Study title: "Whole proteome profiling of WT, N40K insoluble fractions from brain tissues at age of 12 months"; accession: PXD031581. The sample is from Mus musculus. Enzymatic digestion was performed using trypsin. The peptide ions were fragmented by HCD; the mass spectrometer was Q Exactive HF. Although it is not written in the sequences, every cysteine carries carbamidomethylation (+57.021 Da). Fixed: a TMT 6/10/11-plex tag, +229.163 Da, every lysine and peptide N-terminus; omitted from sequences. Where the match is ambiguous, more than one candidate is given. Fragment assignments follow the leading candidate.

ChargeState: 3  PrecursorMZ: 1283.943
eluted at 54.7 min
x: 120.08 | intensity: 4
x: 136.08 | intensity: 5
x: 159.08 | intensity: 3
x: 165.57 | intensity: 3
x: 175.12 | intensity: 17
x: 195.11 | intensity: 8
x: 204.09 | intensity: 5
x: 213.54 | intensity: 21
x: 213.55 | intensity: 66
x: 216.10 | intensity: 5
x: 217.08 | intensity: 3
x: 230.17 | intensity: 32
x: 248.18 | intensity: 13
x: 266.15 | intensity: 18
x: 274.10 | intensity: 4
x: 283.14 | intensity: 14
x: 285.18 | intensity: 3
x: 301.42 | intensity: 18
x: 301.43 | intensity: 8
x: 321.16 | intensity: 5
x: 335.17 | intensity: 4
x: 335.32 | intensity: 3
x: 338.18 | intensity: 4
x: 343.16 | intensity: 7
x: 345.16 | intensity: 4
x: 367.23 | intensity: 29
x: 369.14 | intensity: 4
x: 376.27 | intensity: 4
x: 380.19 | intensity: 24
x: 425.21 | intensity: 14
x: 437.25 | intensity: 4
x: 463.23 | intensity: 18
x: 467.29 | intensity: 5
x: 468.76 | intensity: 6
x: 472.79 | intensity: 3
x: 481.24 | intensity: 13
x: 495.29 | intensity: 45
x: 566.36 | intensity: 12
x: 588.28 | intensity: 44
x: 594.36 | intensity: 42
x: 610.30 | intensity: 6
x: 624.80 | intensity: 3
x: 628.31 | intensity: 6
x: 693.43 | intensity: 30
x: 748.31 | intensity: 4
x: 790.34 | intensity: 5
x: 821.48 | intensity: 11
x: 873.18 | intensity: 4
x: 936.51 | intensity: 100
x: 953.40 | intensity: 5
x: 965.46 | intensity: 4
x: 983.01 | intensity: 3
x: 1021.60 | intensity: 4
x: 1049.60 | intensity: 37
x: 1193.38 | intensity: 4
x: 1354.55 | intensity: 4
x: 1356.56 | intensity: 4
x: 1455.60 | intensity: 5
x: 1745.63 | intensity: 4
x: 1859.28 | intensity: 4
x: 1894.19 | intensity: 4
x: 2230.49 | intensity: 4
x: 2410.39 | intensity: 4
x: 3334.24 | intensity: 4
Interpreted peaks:
y1 +R	175.12
y2 +Y	338.18
y3 +S	425.21
y4 +Y	588.28
y6 +SD	790.34
y7 +Y	953.40
y11	1354.55
y12 +T	1455.60
b1 +H	367.23
b2 +Q	495.29
b3 +V	594.36
b4 +V	693.43
b5 +Q	821.48
b6 +D	936.51
b6^2	468.76
b7 +L	1049.60
y2-NH3	321.16
a2	467.29
a3	566.36
a7	1021.60
GT internal	159.08
PP internal	195.11
NT internal	216.10
DT internal	217.08
PPA internal	266.15
TGD internal	274.10
PAN internal	283.14
VQD internal	343.16
PPAN internal	380.19
PPANT internal	481.24
PPANTF internal	628.31
immonium F	120.08
immonium Y	136.08
tag ion	230.17
Rank 1: HQVVQDLPPANTFVGTGDTTSTGSEQYSDYSYR
Match probability: 90%
Modifications: only the fixed ones
Chemical formula: C164[13C]4H250N43[15N]O60
Matched intensity: 71%
Organism: Mus musculus
Observed mass: 3848.807 Da
Stretches of unproven order: P8-S21, G23-Q26, S28-D29